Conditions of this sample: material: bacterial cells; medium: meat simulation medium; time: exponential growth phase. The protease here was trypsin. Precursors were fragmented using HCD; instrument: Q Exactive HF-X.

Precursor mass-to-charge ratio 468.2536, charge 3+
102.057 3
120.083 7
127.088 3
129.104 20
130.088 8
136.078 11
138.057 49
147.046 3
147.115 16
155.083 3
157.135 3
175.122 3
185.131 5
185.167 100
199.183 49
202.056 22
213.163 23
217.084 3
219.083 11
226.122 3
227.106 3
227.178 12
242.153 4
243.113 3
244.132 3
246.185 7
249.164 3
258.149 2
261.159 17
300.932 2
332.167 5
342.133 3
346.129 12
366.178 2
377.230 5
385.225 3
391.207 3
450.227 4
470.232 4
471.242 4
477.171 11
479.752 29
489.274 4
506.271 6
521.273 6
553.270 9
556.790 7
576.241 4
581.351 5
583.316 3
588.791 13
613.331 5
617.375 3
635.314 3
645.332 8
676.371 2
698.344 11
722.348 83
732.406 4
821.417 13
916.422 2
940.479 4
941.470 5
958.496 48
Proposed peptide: LLAM[+15.9949]PEDKLDNK
Assignment confidence: confident
Other possibilities: n/a
Modifications: oxidation on M4 | Chemical formula: C60H103N15O21S | Precursor mass error: +15.4 ppm | Share of listed intensity explained: 41% | Cleavages seen: 8 of 11 | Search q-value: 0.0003 | Protein match: Oleate hydratase (RAK27_11635, A0AAW9K542) | Position in protein: 179-190 | Precursor neutral mass: 1401.739 Da
Peak identities:
102.06  immonium E
129.10  y1-H2O
130.09  y1-NH3
147.12  y1
199.18  a2
227.18  b2
244.13  y2-NH3
261.16  y2
332.17  internal LAM[+15.9949]
342.13  internal PED
470.23  internal PEDK
471.24  y8-NH3^2
479.75  y8^2
489.27  y4
521.27  y9-CH4SO^2
553.27  y9^2
556.79  y10-CH4SO^2
583.32  internal PEDKL
588.79  y10^2
613.33  y11-CH4SO^2
617.38  y5
645.33  y11^2
698.34  internal PEDKLD
940.48  y8-H2O
941.47  y8-NH3
958.50  y8
Probably mixed in: LVSEEMVK (2+), giving b2 213.16, y2 246.19, y3 377.23, y4 506.27, y5 635.31, y6 722.35, y7 821.42